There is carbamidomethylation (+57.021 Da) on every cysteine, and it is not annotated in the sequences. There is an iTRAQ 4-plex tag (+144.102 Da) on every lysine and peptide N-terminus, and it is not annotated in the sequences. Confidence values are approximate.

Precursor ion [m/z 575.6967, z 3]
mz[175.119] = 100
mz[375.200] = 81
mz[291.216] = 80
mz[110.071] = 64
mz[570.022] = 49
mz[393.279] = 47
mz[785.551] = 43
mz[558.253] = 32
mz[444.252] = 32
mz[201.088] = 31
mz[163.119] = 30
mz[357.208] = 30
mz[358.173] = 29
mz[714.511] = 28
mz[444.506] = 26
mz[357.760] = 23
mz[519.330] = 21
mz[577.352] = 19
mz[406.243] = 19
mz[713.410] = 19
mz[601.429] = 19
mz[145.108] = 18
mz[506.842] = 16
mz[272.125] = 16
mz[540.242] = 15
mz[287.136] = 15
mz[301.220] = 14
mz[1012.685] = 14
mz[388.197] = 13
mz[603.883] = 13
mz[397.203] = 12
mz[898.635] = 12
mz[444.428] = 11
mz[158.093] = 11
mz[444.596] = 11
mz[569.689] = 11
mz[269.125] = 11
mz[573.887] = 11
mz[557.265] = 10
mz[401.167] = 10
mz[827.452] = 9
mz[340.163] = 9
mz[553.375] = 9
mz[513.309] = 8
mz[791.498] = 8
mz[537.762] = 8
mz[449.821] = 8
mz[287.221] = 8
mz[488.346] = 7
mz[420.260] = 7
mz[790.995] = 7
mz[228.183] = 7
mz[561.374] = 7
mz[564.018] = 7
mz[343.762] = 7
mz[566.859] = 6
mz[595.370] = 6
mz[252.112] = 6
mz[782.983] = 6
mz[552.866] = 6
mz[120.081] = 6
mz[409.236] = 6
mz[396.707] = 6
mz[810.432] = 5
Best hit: KALLALNHGLDK
Confidence: 99%
Mods: only the fixed ones
Elemental formula: C70[13C]9H137N20[15N]3O19
Bonds covered: 9 of 11
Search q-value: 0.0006
From protein: Stromal interaction molecule 1 (STIM1, Q13586)
Position in protein: 581-592
Species: Homo sapiens
Measured neutral mass: 1724.068 Da
Stretches of unproven order: K1-A2, H8-G9
Ion assignments: [(291.216, "y(1)"), (110.071, "Imm-H"), (570.022, "precursor-NH3+++"), (393.279, "b(5)++"), (785.551, "b(5)"), (357.208, "y(5)++"), (714.511, "b(4)"), (357.760, "b(4)++"), (519.330, "y(3)"), (406.243, "y(2)"), (713.410, "y(5)"), (601.429, "b(3)"), (145.108, "cleaved tag"), (506.842, "b(7)++"), (301.220, "b(3)++"), (1012.685, "b(7)"), (603.883, "b(9)++"), (898.635, "b(6)"), (569.689, "precursor-H2O+++"), (827.452, "y(6)"), (449.821, "b(6)++"), (488.346, "b(2)"), (566.859, "b(8)-NH3++"), (595.370, "b(9)-NH3++"), (252.112, "internal NH"), (810.432, "y(6)-NH3")]

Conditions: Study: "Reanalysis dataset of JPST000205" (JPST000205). This one is from Homo sapiens. Sample conditions: strain: HCT116; material: cells; health: colorectal cancer; itraq mix: metastatic clone (116, 117) vs non-metastatic parent clone (114, 115). For digestion, trypsin was used. Instrument of acquisition: LTQ Orbitrap Velos.